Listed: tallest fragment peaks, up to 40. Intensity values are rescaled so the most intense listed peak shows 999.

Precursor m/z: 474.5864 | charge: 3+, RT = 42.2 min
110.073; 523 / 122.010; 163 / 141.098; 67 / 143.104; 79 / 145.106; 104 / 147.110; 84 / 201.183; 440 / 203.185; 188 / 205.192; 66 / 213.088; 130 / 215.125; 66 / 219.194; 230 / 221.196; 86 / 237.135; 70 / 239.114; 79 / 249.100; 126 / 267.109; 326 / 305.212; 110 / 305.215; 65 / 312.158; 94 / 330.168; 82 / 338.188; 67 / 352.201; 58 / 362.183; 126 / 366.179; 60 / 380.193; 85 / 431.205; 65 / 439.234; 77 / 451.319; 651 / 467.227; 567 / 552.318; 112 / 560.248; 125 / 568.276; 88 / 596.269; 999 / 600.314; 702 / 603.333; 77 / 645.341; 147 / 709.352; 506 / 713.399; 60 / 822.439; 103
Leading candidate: [Acetyl]-STVHEILC[Methylthio]K[iTRAQ8plex] - 0.99
Theoretical neutral mass: 1420.7361 Da
Backbone bonds with an ion: 6 of 8
Measured neutral mass: 1420.737 Da
Stretches of unproven order: S1-V3
Assignments:
b5	596.269
y2	600.314
y1	451.319
b4	467.227
imm(H)	110.073
b6	709.352
int HE	267.109
b2-H2O	213.088
int HE-H2O	249.100
int HEI-H2O	362.183
b7	822.439
b3-H2O	312.158
a5	568.276
int HEI	380.193
b3	330.168
int HE-CO	239.114
a4	439.234
int VH	237.135
tag ion	305.215
int VHE	366.179
y3	713.399

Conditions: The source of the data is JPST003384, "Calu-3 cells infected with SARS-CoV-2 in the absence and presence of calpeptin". This sample is of Homo sapiens origin. Conditions of this sample: strain: Calu-3; material: cells. Peptides were produced with trypsin as the protease. Mass spectrometer used: TripleTOF 5600.